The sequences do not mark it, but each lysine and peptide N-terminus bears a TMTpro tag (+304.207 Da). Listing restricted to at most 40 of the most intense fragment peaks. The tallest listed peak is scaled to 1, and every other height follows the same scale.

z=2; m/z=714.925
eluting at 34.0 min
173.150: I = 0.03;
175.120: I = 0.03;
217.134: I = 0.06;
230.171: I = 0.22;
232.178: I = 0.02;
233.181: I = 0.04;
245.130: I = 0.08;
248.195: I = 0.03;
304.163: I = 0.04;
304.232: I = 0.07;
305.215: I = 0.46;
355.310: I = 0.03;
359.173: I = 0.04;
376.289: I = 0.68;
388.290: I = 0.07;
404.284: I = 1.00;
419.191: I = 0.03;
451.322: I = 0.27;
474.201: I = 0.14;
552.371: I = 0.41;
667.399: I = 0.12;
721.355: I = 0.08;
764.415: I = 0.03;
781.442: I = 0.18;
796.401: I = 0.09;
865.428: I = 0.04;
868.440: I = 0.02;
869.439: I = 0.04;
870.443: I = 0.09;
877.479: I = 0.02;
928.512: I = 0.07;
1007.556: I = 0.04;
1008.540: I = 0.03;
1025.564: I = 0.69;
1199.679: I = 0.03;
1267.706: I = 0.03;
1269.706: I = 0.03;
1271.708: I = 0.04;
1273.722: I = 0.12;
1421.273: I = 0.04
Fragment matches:
217.13,internal PF-CO
245.13,internal PF
305.22,intact tag
359.17,internal PFN
376.29,a1
404.28,b1
451.32,y1
474.20,internal PFND
552.37,y2
667.40,y3
764.42,y4-NH3
781.44,y4
877.48,b5
928.51,y5
1007.56,y6-H2O
1008.54,y6-NH3
1025.56,y6
Peptide: VPFNDTK
Posterior probability: 0.99
Mods: only the fixed ones; Calculated monoisotopic mass: 1427.8270 Da; Matched intensity: 77%; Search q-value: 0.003; Protein: Protein phosphatase 1 regulatory subunit 21 (Ppp1r21, Q3TDD9); Measured neutral mass: 1427.835 Da; Stretches of unproven order: none

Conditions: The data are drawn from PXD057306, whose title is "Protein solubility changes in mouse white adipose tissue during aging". The biological material was derived from Mus musculus. Experimental condition: run type: fraction series; material: white adipose tissue; fraction: basic pH reverse phase fraction 34. The proteins were cleaved with trypsin. Acquired on Q Exactive HF with HCD.